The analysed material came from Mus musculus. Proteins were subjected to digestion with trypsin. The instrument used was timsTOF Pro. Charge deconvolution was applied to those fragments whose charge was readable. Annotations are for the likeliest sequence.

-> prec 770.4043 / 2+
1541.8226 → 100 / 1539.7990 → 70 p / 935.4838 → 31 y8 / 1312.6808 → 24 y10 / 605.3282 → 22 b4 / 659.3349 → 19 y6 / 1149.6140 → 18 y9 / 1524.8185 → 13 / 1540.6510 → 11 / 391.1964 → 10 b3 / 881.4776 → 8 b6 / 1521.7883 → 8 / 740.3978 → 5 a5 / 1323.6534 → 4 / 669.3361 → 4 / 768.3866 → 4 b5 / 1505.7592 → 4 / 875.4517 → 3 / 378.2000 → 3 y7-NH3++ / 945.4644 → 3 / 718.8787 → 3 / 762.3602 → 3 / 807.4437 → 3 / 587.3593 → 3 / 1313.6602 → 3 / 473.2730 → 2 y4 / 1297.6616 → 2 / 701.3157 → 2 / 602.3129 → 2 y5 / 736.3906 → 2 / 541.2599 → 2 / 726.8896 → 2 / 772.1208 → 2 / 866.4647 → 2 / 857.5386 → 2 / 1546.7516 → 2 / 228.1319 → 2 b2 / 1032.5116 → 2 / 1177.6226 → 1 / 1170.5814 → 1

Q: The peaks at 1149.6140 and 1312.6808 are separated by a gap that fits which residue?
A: The gap comes to 163.0668. The residue that fits is tyrosine (Y), residue mass 163.0633.

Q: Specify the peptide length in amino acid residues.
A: Residue count: 12.

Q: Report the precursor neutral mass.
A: The m/z less the proton mass (1.00728), all multiplied by 2, is 1538.794 Da.

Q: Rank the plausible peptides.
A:
- NLYK(+86.04)YLGETQPK | 0.90

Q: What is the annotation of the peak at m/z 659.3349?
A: Identity of m/z 659.3349: y6 - the last 6 residues (GETQPK), charge 1+.

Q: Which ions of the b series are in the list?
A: b2, b3, b4, b5 and b6.

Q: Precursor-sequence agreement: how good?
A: The error is -2.6 ppm, given a calculated m/z of 770.4063.

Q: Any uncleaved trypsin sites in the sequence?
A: No missed cleavages.